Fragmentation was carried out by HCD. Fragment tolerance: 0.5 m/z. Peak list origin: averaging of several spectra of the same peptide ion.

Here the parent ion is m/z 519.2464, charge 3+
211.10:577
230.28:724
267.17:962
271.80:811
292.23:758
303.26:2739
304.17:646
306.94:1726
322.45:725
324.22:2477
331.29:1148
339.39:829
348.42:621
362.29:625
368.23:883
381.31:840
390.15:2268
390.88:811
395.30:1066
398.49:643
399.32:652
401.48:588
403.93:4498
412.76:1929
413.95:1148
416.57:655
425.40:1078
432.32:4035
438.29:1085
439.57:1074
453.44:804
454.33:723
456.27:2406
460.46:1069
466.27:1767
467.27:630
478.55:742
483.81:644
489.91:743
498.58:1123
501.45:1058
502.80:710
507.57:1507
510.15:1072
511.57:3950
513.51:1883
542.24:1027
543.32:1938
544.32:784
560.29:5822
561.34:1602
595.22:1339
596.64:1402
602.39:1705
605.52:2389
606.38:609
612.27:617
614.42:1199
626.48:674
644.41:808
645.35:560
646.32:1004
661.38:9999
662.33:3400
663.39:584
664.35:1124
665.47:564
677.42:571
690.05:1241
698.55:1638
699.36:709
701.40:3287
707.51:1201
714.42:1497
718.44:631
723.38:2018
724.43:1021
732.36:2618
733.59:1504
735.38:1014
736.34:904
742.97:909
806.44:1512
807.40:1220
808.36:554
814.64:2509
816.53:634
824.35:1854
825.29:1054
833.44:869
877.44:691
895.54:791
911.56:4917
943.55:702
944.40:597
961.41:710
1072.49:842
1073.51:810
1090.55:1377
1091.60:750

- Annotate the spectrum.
  303.26 [y2], 331.29 [y5++], 362.29 [b6++], 403.93 [b7-H2O++ or y10-H2O+++], 412.76 [b7++], 432.32 [y3], 438.29 [a4], 466.27 [b4], 467.27 [b4 13C], 513.51 [parent-H2O+++], 543.32 [y4-NH3], 544.32 [y4-NH3 13C], 560.29 [y4], 561.34 [y4 13C], 595.22 [b5], 614.42 [y10++], 661.38 [y5], 662.33 [y5 13C], 707.51 [y11++], 723.38 [b6], 724.43 [b6 13C], 732.36 [y6], 742.97 [y12++], 806.44 [b7-H2O], 824.35 [b7], 825.29 [b7 13C], 833.44 [y7], 877.44 [b8-H2O], 895.54 [b8], 943.55 [y8-H2O], 1090.55 [y9], 1091.60 [y9 13C]

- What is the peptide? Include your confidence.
  1. AAWHEQTATQEQR [firm, 99%]

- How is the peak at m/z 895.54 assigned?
  m/z 895.54 is assigned as b8, that is, the first 8 residues (AAWHEQTA), charge 1+.

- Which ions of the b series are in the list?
  b4, b5, b6, b7 and b8.

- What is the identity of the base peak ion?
  The peak at m/z 661.38 is the ion y5, which here means the last 5 residues (TQEQR), charge 1+.